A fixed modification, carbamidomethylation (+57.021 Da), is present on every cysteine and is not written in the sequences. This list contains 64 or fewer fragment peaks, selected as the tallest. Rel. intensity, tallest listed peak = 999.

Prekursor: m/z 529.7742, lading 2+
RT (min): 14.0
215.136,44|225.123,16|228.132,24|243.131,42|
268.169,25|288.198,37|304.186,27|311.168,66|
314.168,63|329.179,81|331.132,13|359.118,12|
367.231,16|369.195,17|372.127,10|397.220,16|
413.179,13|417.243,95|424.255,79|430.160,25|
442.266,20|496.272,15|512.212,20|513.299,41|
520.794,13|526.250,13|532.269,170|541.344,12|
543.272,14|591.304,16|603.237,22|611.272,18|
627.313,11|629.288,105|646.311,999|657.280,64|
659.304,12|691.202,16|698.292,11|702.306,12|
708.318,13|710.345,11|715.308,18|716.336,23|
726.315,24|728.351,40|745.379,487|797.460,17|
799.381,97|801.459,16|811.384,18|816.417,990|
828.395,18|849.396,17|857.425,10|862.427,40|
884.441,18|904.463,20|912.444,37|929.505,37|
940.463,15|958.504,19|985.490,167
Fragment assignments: {"y2+": 288.198, "y3+": 417.243, "y4+": 532.269, "y5+": 646.311, "y6+": 745.379, "y7+": 816.417, "y8+": 929.505, "b2+": 243.131, "b3+": 314.168, "b8+": 884.441, "y5-NH3+": 629.288, "y6-NH3+": 728.351, "y7-NH3+": 799.381, "b2-H2O+": 225.123, "a2+": 215.136, "int NDE": 359.118}
Possible sequences:
1. ELAVNDELR (0.99)
Chemical formula: C44H75N13O17 | Error: -6.2 ppm | Matched intensity: 73% | Bond coverage: 8 of 8 | Specificity: one end was not made by the enzyme

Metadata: Proteins were cut into peptides with trypsin. Measured on timsTOF Pro.